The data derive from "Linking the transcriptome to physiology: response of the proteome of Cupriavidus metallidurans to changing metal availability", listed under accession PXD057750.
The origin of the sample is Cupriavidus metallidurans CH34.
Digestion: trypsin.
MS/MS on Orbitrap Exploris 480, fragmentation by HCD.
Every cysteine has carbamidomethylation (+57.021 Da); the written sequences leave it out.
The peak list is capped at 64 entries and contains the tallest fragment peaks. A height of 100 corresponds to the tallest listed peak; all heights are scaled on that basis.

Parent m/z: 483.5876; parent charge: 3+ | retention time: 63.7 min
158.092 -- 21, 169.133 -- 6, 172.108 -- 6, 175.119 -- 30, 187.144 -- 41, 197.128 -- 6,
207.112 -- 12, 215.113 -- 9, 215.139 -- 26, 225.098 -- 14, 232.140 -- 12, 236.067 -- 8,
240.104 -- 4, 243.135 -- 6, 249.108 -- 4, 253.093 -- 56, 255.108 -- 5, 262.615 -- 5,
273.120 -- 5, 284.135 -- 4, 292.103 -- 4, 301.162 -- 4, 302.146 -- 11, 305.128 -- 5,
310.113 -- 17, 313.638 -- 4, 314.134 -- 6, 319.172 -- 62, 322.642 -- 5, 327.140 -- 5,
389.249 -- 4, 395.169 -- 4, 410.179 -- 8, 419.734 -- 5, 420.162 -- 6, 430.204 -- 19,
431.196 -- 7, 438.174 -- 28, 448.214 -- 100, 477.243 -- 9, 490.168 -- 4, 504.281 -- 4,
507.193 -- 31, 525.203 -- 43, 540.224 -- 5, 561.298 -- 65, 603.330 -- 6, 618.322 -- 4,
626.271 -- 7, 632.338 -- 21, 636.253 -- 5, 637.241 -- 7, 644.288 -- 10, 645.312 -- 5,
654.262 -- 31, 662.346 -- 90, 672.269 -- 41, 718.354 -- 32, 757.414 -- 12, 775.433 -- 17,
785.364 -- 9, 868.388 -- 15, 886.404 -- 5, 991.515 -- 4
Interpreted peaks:
ion	m/z
y1-NH3	158.092
y1	175.119
y3	389.249
y4	504.281
b5	603.330
y6	632.338
b6	718.354
Proposed peptide: RLFADDVGADTIR - 85%; something else - 15%
Mods: none
Elemental formula: C62H101N19O21
Theoretical neutral mass: 1447.7419 Da
Precursor mass error: -0.7 ppm
Bonds covered: 6 of 12
Organism: Cupriavidus metallidurans
Apparently also in the isolation window: DHGQSFLTLESGR, 3+, precursor 482.90. Ions: y2 232.140, b2 253.093, b3 310.113, y3 319.172, b4 438.174, y4 448.214, b5 525.203, y5 561.298, y6 662.346, y7 775.433, b7 785.364, b8 886.404